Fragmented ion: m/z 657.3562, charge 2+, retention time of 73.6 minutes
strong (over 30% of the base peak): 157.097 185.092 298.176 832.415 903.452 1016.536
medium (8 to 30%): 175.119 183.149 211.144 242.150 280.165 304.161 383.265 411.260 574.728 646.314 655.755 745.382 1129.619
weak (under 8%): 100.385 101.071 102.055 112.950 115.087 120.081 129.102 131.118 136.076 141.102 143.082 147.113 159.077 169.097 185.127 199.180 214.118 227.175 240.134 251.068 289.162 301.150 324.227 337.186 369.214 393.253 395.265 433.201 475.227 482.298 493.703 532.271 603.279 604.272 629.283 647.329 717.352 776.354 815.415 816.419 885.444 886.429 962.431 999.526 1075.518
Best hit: SPLLASVNVEER (confident, 99%)
Molecular formula: C56H96N16O20; Theoretical neutral mass: 1312.6987 Da; Error: -0.6 ppm; Intensity explained: 80%; Bond coverage: 10 of 11; Taxon: Chlorella vulgaris; Precursor neutral mass: 1312.698 Da
Peaks accounted for:
imm. E	102.055
a2	157.097
internal AS	159.077
y1	175.119
internal PL-CO	183.149
b2	185.092
internal LA	185.127
internal LL-CO	199.180
internal PL	211.144
internal VN	214.118
internal LL	227.175
b3-H2O	280.165
b3	298.176
internal SVN	301.150
y2	304.161
internal PLL	324.227
a4	383.265
b4-H2O	393.253
internal PLLA	395.265
b4	411.260
y3	433.201
b5	482.298
y4	532.271
y5-NH3	629.283
y5	646.314
y6	745.382
y7	832.415
y8-H2O	885.444
y8-NH3	886.429
y8	903.452
y9	1016.536
y10	1129.619

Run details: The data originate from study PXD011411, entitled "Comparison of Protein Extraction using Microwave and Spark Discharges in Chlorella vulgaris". The biological source of the sample is Chlorella vulgaris. Experimental condition: material: whole cells; treatment: spark discharge; extract: pellet; time: directly processed. The proteins were cleaved with trypsin. Precursors were fragmented using HCD; instrument: Q Exactive.